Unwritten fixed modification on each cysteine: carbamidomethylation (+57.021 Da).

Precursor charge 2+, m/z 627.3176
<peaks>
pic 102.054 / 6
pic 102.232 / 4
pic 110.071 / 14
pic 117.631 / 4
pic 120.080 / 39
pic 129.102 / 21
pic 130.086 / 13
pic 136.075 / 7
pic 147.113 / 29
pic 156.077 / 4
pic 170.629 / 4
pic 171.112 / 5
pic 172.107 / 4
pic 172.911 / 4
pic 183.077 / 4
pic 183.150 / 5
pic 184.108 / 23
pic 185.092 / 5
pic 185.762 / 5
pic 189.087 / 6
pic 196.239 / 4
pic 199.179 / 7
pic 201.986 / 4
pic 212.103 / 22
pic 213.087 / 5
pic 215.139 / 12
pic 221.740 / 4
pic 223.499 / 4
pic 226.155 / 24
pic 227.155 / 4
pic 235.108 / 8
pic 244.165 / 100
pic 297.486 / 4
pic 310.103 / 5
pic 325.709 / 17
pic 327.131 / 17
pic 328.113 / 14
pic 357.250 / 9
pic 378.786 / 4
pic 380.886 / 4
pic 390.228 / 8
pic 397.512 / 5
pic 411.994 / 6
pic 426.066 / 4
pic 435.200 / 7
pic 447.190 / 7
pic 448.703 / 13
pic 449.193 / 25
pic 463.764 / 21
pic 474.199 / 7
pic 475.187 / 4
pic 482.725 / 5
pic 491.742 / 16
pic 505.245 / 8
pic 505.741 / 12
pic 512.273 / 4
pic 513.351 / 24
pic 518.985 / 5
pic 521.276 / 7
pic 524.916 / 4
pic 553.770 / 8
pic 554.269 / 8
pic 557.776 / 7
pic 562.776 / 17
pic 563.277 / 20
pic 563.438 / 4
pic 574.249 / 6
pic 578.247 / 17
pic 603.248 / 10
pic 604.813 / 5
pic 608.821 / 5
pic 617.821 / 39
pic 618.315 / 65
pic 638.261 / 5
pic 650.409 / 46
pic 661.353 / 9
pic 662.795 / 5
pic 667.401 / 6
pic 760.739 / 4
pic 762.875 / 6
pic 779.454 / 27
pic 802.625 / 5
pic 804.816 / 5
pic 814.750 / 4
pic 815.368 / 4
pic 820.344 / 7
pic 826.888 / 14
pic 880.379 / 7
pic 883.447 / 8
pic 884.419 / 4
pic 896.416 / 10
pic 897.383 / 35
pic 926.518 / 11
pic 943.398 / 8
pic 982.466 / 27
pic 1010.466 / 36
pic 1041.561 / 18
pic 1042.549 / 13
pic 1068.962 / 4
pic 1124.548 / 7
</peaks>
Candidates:
1. [Gln->pyro-Glu]-QTDFEHRIPK (99%)
Modifications: cyclisation to pyroglutamate on the N-terminus | Formula: C56H84N16O17 | Monoisotopic mass: 1252.6200 Da | Cleavages seen: 8 of 9 | Neutral mass: 1252.621 Da
Fragment ions: 244.165 [y2], 618.315 [parent-H2O++], 650.409 [y5], 120.080 [immonium F], 1010.466 [b8], 897.383 [b7], 147.113 [y1], 779.454 [y6], 982.466 [a8], 449.193 [b7++], 513.351 [y4], 226.155 [y2-H2O], 129.102 [y1-H2O], 463.764 [y7++], 1041.561 [y8], 325.709 [y5++], 328.113 [b3], 110.071 [immonium H], 130.086 [y1-NH3], 505.741 [b8++], 926.518 [y7], 357.250 [y3], 390.228 [y6++], 554.269 [b9++], 521.276 [y8++], 447.190 [a4], 102.054 [immonium E], 185.092 [a2], 310.103 [b3-H2O], 213.087 [b2], 475.187 [b4], 512.273 [y8-H2O++]

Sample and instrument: The sample derives from Homo sapiens. The data were collected using HCD fragmentation.